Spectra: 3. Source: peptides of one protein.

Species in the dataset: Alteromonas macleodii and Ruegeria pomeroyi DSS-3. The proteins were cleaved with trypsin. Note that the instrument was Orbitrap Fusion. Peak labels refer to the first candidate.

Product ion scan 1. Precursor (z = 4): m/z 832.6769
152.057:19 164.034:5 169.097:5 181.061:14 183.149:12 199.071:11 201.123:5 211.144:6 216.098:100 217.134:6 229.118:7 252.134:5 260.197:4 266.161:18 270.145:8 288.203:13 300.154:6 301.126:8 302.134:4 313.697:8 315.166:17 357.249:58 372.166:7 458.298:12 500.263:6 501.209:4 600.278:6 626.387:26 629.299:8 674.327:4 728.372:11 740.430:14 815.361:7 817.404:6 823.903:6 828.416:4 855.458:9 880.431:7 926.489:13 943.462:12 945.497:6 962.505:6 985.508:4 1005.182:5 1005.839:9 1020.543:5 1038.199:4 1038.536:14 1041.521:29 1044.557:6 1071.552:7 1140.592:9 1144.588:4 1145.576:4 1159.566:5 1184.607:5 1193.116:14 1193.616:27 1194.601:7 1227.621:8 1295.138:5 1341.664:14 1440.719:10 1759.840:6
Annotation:
mz,ion
260.197,y2 +IK
357.249,y3 +P
458.298,y4 +T
626.387,y6 +PA
313.697,y6++
740.430,y7 +N
855.458,y8 +D
926.489,y9 +A
1041.521,y10 +D
1140.592,y11 +V
1227.621,y12 +S
1341.664,y13 +N
1440.719,y14 +V
1020.543,y20++
1144.588,y22++ +FT
1193.116,y23++ +P
1005.182,y28+++
1038.199,y29+++ +V
216.098,b2 +SQ
315.166,b3 +V
815.361,b7
943.462,b8 +K
823.903,b15++
880.431,b16++ +I
1184.607,y23-NH3++
199.071,b2-NH3
985.508,b18-NH3++
828.416,p-NH3++++
169.097,int. PA
183.149,int. PI-CO
201.123,int. VE-CO
211.144,int. PI
229.118,int. VE
252.134,int. PAT-H2O
266.161,int. HK
270.145,int. PAT
300.154,int. VEA
302.134,int. TAE
372.166,int. AYH
500.263,int. AYHK
501.209,int. EAYH
1038.536,y29+++ M+1
1193.616,y23++ M+1
Proposed peptides: {"SQVEAYHKPFTAETGIKVNSVDADNPATPIK": "99%"}

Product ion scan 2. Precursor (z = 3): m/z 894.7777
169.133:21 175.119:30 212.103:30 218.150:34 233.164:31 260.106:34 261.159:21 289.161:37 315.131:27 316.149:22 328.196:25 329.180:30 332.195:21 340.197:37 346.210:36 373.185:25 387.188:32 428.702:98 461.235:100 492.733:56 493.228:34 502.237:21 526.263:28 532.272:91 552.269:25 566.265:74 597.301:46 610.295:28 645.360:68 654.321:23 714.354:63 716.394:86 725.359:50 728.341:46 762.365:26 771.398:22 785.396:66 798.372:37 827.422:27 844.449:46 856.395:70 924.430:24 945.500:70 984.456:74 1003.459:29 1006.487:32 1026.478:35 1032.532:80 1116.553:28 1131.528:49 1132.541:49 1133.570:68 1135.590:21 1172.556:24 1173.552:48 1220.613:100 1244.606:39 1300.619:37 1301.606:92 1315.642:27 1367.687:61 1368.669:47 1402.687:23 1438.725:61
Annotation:
mz,ion
218.150,y2 +AK
346.210,y3 +Q
461.235,y4 +D
532.272,y5 +A
645.360,y6 +L
716.394,y7 +A
844.449,y8 +Q
945.500,y9 +T
1032.532,y10 +S
1133.570,y11 +T
1220.613,y12 +S
1367.687,y13 +F
1438.725,y14 +A
654.321,b7
725.359,b8 +A
856.395,b9 +M
428.702,b9++
984.456,b10 +Q
492.733,b10++
1131.528,b11 +F
566.265,b11++
1244.606,b12 +I
1315.642,b13 +A
328.196,y3-H2O
329.180,y3-NH3
827.422,y8-NH3
1116.553,y11-NH3
1006.487,y19-NH3++
212.103,int. PN
233.164,int. FI-CO
260.106,int. MQ
261.159,int. FI
315.131,int. ADQ
332.195,int. FIA
340.197,int. PNK
526.263,int. PNKDA
597.301,int. PNKDAA
1132.541,b11 M+1
Proposed peptides: {"GAPNKDAAMQFIAFSTSTQALADQAK": "99%"}
Probable co-eluting peptide: ASLDVGAFTWQGSGFSR/2 at m/z 893.43, with y1 175.119, b4 387.188, y6 610.295, y8 924.430, y10 1172.556

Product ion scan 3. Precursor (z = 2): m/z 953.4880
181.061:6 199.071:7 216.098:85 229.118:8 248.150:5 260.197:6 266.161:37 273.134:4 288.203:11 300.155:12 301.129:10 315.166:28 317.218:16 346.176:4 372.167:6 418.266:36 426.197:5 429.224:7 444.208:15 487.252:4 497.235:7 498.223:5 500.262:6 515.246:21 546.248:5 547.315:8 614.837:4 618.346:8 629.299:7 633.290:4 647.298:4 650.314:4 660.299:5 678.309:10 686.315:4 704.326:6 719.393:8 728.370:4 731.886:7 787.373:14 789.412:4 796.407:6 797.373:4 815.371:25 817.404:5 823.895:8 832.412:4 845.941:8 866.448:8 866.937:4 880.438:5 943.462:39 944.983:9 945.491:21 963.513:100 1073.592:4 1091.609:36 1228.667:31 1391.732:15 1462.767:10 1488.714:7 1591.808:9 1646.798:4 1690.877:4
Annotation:
mz,ion
260.197,y2 +IK
317.218,y3 +G
418.266,y4 +T
618.346,y6 +AE
719.393,y7 +T
963.513,y9 +PF
1091.609,y10 +K
1228.667,y11 +H
614.837,y11++
1391.732,y12 +Y
1462.767,y13 +A
731.886,y13++
1591.808,y14 +E
796.407,y14++
1690.877,y15 +V
845.941,y15++
216.098,b2 +SQ
315.166,b3 +V
444.208,b4 +E
515.246,b5 +A
678.309,b6 +Y
815.371,b7 +H
943.462,b8 +K
1488.714,b13
823.895,b15++ +TG
880.438,b16++ +I
1073.592,y10-H2O
199.071,b2-NH3
426.197,b4-H2O
497.235,b5-H2O
498.223,b5-NH3
660.299,b6-H2O
487.252,a5
650.314,a6
787.373,a7
944.983,p-NH3++
229.118,int. VE
266.161,int. HK
273.134,int. YH-CO
300.155,int. VEA
301.129,int. YH
346.176,int. PFT
372.167,int. AYH
429.224,int. YHK
500.262,int. AYHK
Proposed peptides: {"SQVEAYHKPFTAETGIK": "99%"}

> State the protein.
Polyamine ABC trasnporter, periplasmic polyamine-binding protein (SPO3473, Q5LMT9, Ruegeria pomeroyi).

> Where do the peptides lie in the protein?
SQVEAYHKPFTAETGIK (36-52), SQVEAYHKPFTAETGIKVNSVDADNPATPIK (36-66), GAPNKDAAMQFIAFSTSTQALADQAK (268-293).

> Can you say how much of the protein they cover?
Coverage: 57 of 357 residues, 16%.